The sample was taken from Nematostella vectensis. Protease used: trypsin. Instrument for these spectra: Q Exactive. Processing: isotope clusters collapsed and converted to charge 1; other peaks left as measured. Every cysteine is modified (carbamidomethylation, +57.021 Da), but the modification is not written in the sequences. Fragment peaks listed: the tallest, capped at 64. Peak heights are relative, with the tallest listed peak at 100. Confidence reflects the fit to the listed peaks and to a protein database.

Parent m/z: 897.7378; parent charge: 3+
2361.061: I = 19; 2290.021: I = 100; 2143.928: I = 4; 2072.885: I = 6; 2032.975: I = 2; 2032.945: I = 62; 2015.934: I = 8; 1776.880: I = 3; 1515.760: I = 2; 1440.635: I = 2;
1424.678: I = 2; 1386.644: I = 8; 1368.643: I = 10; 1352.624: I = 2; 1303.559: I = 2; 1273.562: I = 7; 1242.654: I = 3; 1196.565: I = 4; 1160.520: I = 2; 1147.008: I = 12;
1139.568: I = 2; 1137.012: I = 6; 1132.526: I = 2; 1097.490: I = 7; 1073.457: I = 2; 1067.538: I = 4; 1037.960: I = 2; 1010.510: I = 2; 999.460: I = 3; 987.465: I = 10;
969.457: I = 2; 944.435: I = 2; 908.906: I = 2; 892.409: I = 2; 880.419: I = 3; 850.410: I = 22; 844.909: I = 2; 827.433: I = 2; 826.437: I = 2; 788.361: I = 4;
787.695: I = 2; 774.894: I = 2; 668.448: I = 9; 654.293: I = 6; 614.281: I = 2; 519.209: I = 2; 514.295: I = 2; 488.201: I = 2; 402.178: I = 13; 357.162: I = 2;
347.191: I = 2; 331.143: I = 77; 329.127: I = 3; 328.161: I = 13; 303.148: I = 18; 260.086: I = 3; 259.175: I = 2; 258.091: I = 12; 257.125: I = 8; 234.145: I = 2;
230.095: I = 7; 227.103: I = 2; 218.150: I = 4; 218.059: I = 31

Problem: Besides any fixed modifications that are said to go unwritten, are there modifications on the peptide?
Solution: No reportable modification.

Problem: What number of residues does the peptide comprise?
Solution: 23 amino acid residues.

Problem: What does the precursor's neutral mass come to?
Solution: That works out to 2690.192 Da: (m/z − 1.00728) × 3.

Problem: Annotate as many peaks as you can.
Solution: {"218.059": "b2+", "218.150": "y2+", "227.103": "internal PE", "230.095": "internal PC-CO", "258.091": "internal PC", "303.148": "a3+", "329.127": "internal APC", "331.143": "b3+", "347.191": "y3+", "402.178": "b4+", "519.209": "internal PEYE", "654.293": "y5+", "787.695": "y20+++", "850.410": "y7+", "969.457": "y8-H2O+", "987.465": "y8+", "1137.012": "y19-NH3++", "1273.562": "y11+", "1368.643": "y12-H2O+", "1386.644": "y12+", "2032.945": "y17+", "2290.021": "y19+", "2361.061": "y20+"}

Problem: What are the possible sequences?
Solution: {"CGIAPCPEYEKLNGDHPVCFEAK": "confident"}